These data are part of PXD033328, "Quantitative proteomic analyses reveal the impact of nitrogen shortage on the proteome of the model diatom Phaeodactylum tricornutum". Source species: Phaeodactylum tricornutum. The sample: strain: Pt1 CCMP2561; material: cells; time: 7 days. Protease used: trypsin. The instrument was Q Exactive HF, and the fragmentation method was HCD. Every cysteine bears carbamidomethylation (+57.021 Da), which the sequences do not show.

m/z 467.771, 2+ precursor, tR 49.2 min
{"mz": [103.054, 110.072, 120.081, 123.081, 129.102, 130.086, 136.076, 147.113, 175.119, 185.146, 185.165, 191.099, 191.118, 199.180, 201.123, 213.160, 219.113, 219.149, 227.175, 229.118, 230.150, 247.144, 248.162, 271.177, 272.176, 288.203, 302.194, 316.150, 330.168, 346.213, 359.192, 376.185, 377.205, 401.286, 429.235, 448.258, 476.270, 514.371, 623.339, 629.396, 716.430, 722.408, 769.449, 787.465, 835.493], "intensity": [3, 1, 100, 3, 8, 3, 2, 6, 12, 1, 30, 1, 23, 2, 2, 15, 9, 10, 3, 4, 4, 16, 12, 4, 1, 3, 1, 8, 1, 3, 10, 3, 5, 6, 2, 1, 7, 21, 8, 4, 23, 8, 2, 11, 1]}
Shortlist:
* FASDIIIR - secure, 99%
Elemental formula: C43H71N11O12; Explained intensity: 59%; Bonds covered: 7 of 7; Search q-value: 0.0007; Source protein: Zeaxanthin epoxidase (ZEP3, B7FUR7); Species: Phaeodactylum tricornutum; Neutral mass: 933.527 Da
Peak assignments:
- 120.081: Imm-F
- 175.119: y1
- 191.118: a2
- 199.180: II-CO internal
- 201.123: DI-CO internal
- 219.113: b2
- 227.175: II internal
- 229.118: DI internal
- 271.177: y2-NH3
- 288.203: y2
- 316.150: SDI internal
- 401.286: y3
- 429.235: SDII internal
- 514.371: y4
- 629.396: y5
- 716.430: y6
- 769.449: y7-H2O
- 787.465: y7
Likely interfering peptide: VLVFVETK (2+, m/z 467.78): y1 147.113, b2 213.160, y2 248.162, y3 377.205, y4 476.270, y5 623.339, y6 722.408, y7 835.493